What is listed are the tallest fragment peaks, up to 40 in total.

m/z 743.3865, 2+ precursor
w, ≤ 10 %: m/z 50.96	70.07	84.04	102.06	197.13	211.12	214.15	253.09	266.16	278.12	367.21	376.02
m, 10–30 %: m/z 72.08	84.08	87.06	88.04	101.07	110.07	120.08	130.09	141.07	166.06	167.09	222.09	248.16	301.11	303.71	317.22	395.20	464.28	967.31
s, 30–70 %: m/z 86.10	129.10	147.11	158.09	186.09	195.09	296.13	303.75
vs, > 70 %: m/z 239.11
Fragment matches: 147.11 is y1; 317.22 is y3; 464.28 is y4; 239.11 is b2; 296.13 is b3; 395.20 is b4; 129.10 is y1-H2O; 130.09 is y1-NH3; 278.12 is b3-H2O; 211.12 is a2; 367.21 is a4; 167.09 is int. HG-CO; 195.09 is int. HG; 70.07 is Imm-P; 72.08 is Imm-V; 84.04 is Imm-E-H2O; 84.08 is Imm-K-NH3; 86.10 is Imm-L/I; 101.07 is Imm-Q; 102.06 is Imm-E; 110.07 is Imm-H; 120.08 is Imm-F
Best hit: THGVQAEPTTFGLK
Confidence: fairly high, 90%
Modified residues: none; Chemical formula: C66H104N18O21; Matched intensity: 66%; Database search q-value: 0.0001

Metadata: Organism(s): Fructobacillus tropaeoli. The sample: strain: CRL 2034; material: cell-free extract; medium: MRSf; time: 24 h growth; extract: size-exclusion chromatography selenium peak fraction, trypsin digest. Enzymatic digestion was performed using trypsin. These are HCD spectra acquired on Q Exactive HF.